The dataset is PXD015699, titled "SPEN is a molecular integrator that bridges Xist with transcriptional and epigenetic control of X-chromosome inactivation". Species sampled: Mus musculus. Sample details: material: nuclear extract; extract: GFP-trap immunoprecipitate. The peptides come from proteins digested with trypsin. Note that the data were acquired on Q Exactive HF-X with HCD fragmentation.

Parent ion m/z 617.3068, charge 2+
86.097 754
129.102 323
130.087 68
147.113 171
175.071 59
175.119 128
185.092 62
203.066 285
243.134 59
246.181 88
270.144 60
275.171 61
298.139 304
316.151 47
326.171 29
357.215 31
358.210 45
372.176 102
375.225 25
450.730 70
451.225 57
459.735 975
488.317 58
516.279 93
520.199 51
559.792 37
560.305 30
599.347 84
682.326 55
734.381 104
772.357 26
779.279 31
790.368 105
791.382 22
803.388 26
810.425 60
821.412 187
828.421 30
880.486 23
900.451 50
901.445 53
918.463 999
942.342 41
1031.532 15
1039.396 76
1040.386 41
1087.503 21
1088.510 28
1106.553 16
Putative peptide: DSLPSSSREQK
Estimated confidence: firm, 99%
Modifications: none
Formula: C49H84N16O21
Error: -0.5 ppm
Intensity explained: 78%
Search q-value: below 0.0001
Observed mass: 1232.599 Da
Peak assignments: 86.10 (immonium L/I), 129.10 (y1-H2O), 130.09 (y1-NH3), 147.11 (y1), 175.07 (a2), 185.09 (int(PS)), 203.07 (b2), 275.17 (y2), 298.14 (b3-H2O), 316.15 (b3), 450.73 (y8-H2O++), 451.23 (y8-NH3++), 459.74 (y8++), 516.28 (y9++), 559.79 (y10++), 734.38 (y6), 821.41 (y7), 900.45 (y8-H2O), 901.45 (y8-NH3), 918.46 (y8), 1087.50 (b10), 1088.51 (b10 iso1)